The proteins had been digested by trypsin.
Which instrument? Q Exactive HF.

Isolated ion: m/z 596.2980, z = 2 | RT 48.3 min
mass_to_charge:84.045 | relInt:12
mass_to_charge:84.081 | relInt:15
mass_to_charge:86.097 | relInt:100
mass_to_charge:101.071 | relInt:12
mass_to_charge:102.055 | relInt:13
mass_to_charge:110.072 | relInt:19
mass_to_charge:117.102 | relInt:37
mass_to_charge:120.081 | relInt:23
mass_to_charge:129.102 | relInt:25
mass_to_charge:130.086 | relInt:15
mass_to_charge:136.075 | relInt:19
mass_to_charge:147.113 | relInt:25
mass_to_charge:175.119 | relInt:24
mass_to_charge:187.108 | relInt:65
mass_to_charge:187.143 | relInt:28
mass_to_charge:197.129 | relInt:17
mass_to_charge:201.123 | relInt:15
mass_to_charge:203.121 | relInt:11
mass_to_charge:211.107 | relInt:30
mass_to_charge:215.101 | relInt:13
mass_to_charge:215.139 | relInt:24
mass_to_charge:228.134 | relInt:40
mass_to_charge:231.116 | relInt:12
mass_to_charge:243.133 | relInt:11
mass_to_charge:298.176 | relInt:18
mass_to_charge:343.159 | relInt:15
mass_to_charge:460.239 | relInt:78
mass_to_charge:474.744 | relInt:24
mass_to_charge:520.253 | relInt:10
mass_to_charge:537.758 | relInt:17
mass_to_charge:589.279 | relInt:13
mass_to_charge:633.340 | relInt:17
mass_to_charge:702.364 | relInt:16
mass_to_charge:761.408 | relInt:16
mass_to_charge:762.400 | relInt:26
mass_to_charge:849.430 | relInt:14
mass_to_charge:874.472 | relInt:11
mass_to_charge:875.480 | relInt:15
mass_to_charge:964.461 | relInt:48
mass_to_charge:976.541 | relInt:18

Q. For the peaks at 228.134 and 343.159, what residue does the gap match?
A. The two peaks differ by 115.025; this matches aspartate (D), residue mass 115.027.

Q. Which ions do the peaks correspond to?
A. 147.113 = y1, 460.239 = y4, 589.279 = y5, 702.364 = y6, 849.430 = y7, 964.461 = y8, 228.134 = b2, 343.159 = b3, 129.102 = y1-H2O, 130.086 = y1-NH3, 537.758 = y9-H2O^2, 211.107 = b2-NH3, 215.139 = LE-CO internal, 243.133 = LE internal, 84.045 = imm. E-H2O, 84.081 = imm. K-NH3, 86.097 = imm. L/I, 101.071 = imm. Q, 102.055 = imm. E, 120.081 = imm. F

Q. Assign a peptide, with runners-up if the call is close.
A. VQDFLEPSEK (99%)

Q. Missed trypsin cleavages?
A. No.

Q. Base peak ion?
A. The peak at m/z 86.097 belongs to imm. L/I, i.e. the immonium ion of leucine or isoleucine.

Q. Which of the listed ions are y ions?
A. y1, y4, y5, y6, y7 and y8.